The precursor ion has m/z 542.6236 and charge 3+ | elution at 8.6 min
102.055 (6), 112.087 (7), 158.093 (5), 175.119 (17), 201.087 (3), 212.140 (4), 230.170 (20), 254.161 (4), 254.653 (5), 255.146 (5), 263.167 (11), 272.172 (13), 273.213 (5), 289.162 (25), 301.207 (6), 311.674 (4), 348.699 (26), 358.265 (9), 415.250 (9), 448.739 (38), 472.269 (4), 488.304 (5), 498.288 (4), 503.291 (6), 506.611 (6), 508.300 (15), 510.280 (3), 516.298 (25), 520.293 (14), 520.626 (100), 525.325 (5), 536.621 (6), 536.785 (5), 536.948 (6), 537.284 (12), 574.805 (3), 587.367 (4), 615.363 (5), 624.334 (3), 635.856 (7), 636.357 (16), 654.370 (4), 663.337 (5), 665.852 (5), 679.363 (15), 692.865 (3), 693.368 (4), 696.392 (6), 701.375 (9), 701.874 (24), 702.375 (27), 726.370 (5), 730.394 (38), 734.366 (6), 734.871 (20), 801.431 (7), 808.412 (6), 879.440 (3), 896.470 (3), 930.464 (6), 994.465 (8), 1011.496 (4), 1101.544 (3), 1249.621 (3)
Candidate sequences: {"(+229.16)-ANTVDAEGNPRPR": "99%"}
Share of listed intensity explained: 54%; Cleavages seen: 10 of 12; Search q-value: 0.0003; Source protein: Hermansky-Pudlak syndrome 5 protein homolog (HPS5, A0A8V1A1Q1); Organism: Gallus gallus
Peak labels:
102.055: imm. E
112.087: imm. R-NH3
158.093: y1-NH3
175.119: y1
201.087: internal AE
230.170: cleaved tag
254.161: y2-H2O
254.653: y4-NH3²⁺
255.146: y2-NH3
263.167: y4²⁺
272.172: y2
273.213: a1
301.207: b1
311.674: y5-NH3²⁺
348.699: y6²⁺
415.250: b2
448.739: y8²⁺
488.304: a3
498.288: b3-H2O
508.300: y4-NH3
516.298: b3
525.325: y4
536.621: precursor-H2O³⁺
536.948: precursor-NH3³⁺
537.284: precursor-NH3³⁺+i
615.363: b4
663.337: y12²⁺
679.363: y6-NH3
696.392: y6
726.370: b12²⁺
730.394: b5
801.431: b6
808.412: y7-NH3
879.440: y8-NH3
896.470: y8
994.465: y9-NH3
1011.496: y9
1101.544: b9

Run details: The sample comes from Gallus gallus. Conditions of this sample: strain: specific-pathogen-free chicken; material: bursa of Fabricius; fraction: 5. The digest was prepared with trypsin. Acquired on Q Exactive Plus with HCD.